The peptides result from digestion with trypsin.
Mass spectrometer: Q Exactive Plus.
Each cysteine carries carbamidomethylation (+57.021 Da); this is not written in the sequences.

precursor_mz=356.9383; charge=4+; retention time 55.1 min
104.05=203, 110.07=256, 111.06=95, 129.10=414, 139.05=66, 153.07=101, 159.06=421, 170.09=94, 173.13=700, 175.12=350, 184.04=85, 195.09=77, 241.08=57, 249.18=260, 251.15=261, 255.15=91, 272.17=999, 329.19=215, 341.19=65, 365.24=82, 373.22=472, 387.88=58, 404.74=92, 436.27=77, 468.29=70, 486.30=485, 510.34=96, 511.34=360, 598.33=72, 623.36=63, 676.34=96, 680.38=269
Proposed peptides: {"NMEELKGHLTPR": "99%"}
Modifications: none; Molecular formula: C60H101N19O19S; Calculated mass: 1423.7242 Da; Mass error: -0.1 ppm; Share of listed intensity explained: 53%; Neutral mass: 1423.724 Da; Order not fixed by the main ion series: N1-L5
Peak labels:
| m/z | ion |
|---|---|
| 104.05 | Imm-M |
| 110.07 | Imm-H |
| 175.12 | y1 |
| 195.09 | internal GH |
| 251.15 | internal HL |
| 255.15 | y2-NH3 |
| 272.17 | y2 |
| 373.22 | y3 |
| 404.74 | y7++ |
| 436.27 | internal LKGH |
| 468.29 | y4-H2O |
| 486.30 | y4 |
| 623.36 | y5 |
| 680.38 | y6 |